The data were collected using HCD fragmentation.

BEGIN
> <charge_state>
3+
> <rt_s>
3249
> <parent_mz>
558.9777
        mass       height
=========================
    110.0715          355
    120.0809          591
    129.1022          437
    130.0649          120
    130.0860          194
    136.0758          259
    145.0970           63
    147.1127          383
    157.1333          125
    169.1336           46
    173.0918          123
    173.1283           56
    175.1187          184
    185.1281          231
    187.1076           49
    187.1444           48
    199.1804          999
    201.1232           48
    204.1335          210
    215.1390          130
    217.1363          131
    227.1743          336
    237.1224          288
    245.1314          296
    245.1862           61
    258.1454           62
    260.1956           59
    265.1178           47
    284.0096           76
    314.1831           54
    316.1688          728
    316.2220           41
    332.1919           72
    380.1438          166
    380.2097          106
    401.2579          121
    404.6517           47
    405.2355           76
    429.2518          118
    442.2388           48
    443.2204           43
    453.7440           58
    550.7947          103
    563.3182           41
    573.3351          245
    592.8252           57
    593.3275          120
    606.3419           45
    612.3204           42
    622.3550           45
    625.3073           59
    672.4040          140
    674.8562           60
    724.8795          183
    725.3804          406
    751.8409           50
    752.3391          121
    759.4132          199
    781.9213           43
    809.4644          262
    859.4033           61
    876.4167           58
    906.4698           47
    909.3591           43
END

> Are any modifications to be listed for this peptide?
Modifications to report: none.

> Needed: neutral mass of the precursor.
Neutral mass: 1673.911 Da; formula: (m/z − 1.00728) × 3.

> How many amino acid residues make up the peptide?
The peptide has 14 residues.

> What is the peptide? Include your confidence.
1) ILTYDFIHVIQQGK [0.99]

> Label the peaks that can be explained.
immonium H 110.0715; immonium F 120.0809; y1-H2O 129.1022; y1-NH3 130.0860; immonium Y 136.0758; y1 147.1127; y2-NH3 187.1076; int LT-CO 187.1444; a2 199.1804; y2 204.1335; int LT 215.1390; b2 227.1743; int TY-CO 237.1224; int TY 265.1178; y3-H2O 314.1831; y3 332.1919; int TYD 380.1438; y7++ 405.2355; y4-H2O 442.2388; y4-NH3 443.2204; y5 573.3351; y10++ 592.8252; y6 672.4040; y12++ 724.8795; y7 809.4644

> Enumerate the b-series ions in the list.
b2.

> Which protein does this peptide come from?
Phosphatidylinositol 4,5-bisphosphate 3-kinase catalytic subunit beta isoform (PIK3CB, P42338), residues 959 to 972.